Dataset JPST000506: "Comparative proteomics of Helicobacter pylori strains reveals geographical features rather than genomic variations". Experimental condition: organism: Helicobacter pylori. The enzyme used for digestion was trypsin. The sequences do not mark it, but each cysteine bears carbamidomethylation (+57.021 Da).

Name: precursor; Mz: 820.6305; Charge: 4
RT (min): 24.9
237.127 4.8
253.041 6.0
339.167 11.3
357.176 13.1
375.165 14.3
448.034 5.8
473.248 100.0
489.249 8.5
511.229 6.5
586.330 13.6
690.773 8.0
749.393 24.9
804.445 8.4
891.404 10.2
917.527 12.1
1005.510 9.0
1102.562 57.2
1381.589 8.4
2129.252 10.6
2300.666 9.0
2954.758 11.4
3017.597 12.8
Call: GLGWEYMGEWNGLFPNYYPANAYLPGGSR (very low); GIGWEYMGEWNGLFPNYYPANAYLPGGSR (very low)
These differ only by I and L, which have the same mass.
Assignments under the best match: y5 473.248 | y5 2+ 237.127 | y6 586.330 | y7 749.393 | y10 1005.510 | y11 1102.562 | internal PNY 375.165